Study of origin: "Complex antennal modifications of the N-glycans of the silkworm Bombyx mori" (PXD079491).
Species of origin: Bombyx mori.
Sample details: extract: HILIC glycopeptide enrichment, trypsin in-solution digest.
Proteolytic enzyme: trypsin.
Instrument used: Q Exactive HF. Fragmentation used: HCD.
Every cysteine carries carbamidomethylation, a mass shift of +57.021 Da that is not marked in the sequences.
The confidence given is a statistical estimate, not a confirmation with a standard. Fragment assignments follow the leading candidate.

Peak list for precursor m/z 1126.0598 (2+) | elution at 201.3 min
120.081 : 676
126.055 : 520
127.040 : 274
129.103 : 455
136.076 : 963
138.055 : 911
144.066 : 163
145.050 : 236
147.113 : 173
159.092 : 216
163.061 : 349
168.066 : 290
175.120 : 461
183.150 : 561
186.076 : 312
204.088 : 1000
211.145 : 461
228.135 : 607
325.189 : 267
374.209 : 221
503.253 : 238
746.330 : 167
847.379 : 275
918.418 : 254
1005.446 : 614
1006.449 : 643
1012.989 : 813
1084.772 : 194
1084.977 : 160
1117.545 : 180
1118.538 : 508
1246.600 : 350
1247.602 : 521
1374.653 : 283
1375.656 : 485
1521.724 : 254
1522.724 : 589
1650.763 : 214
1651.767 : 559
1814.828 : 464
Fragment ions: 175.12 -> y1 +R, 746.33 -> y5, 847.38 -> y6 +T, 918.42 -> y7 +A, 1005.45 -> y8 +S, 1118.54 -> y9 +L, 1246.60 -> y10 +Q, 1374.65 -> y11 +Q, 1521.72 -> y12 +F, 1650.76 -> y13 +E, 228.14 -> b2 +LN, 325.19 -> b3 +P, 1117.55 -> parent-17^2, 374.21 -> internal PLY, 503.25 -> internal PLYE, 120.08 -> imm(F), 136.08 -> imm(Y), 1006.45 -> y8+i, 1247.60 -> y10+i
Match: LNPLYEFQQLSATCTYFR
Posterior probability: 99%
Modifications: only the fixed ones | Share of listed intensity explained: 46% | Bonds covered: 12 of 17 | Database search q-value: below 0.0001 | Precursor neutral mass: 2250.105 Da | Residues the ladder does not order: L1-N2, L4-Y5, C14-F17